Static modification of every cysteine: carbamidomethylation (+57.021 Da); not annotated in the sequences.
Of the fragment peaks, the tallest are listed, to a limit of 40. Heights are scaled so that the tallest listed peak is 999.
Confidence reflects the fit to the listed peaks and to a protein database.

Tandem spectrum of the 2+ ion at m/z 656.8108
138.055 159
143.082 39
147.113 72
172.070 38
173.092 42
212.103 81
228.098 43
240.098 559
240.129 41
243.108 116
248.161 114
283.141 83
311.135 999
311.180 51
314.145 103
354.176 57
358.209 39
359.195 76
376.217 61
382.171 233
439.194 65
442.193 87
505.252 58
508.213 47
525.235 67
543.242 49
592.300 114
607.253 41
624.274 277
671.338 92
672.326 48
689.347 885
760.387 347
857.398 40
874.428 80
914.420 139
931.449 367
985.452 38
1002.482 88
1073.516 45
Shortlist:
#1 (pyro)-QQAAGNAPSEQTK - confident, 99%
Calculated mass: 1311.6055 Da
Mass error: +1.2 ppm
Matched intensity: 91%
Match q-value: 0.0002
Order not fixed by the main ion series: Q1-Q2, S9-E10
Identified fragments:
ion	m/z
y1	147.11
y2	248.16
y3	376.22
y5	592.30
y6	689.35
y7	760.39
y8	874.43
y9	931.45
y10	1002.48
y11	1073.52
b2	240.10
b3	311.14
b4	382.17
b5	439.19
b7	624.27
y3-H2O	358.21
y3-NH3	359.20
y6-H2O	671.34
y6-NH3	672.33
y8-NH3	857.40
y9-NH3	914.42
y10-NH3	985.45
b7-NH3	607.25
a2	212.10
a3	283.14
a4	354.18
int(AA)	143.08
int(GN)	172.07
int(AGN)	243.11
int(AAGN)	314.15
int(PSEQ)	442.19
int(PSEQT)	543.24

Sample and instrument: Proteins were digested with trypsin. Run on Orbitrap Exploris 240, fragmented with HCD.